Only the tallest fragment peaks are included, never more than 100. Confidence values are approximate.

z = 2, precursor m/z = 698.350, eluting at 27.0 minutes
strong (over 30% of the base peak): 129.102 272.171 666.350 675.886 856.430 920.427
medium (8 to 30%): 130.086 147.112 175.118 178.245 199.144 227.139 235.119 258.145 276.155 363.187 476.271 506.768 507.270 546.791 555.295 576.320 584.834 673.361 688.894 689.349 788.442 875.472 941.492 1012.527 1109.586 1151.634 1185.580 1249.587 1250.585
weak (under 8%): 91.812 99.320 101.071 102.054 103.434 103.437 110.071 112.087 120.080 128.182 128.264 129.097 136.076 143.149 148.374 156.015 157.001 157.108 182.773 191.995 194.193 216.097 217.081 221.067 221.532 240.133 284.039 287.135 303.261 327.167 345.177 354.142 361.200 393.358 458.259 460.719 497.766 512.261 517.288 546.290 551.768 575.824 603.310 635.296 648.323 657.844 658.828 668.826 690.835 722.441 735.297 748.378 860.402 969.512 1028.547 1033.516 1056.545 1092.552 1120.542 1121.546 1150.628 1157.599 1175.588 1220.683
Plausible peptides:
1) RPAM[Oxidation]YIGDISEK | secure
Mods: oxidation on M4; Elemental formula: C60H98N16O20S; Calculated monoisotopic mass: 1394.6864 Da; Matched intensity: 48%; Protein: DNA gyrase subunit B (gyrB, A0A1P8JI35); Location: 28-39; Precursor neutral mass: 1394.685 Da; Order not fixed by the main ion series: R1-Y5, G7-D8
Labelled peaks:
mz,ion
102.054,E immonium
112.087,R-17 immonium
129.102,y1-18
130.086,y1-17
136.076,Y immonium
147.112,y1
258.145,y2-18
276.155,y2
345.177,y3-18
363.187,y3
458.259,y4-18
460.719,b8(2+)
476.271,y4
551.768,b10-18(2+)
635.296,b5
648.323,y6
666.350,prec-64(2+)
689.349,prec-18(2+)
748.378,b6
856.430,b8-64
920.427,b8
969.512,b9-64
1033.516,b9
1056.545,b10-64
1092.552,a10
1120.542,b10
1121.546,b10+i
1175.588,y11-64
1249.587,b11
1250.585,b11+i

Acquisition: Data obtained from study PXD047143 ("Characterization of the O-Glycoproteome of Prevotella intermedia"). The sample originates from Prevotella intermedia ATCC 25611 = DSM 20706. Sample conditions: strain: ATCC 25611. Protein digestion was performed with trypsin. Instrument for these spectra: Orbitrap Fusion Lumos.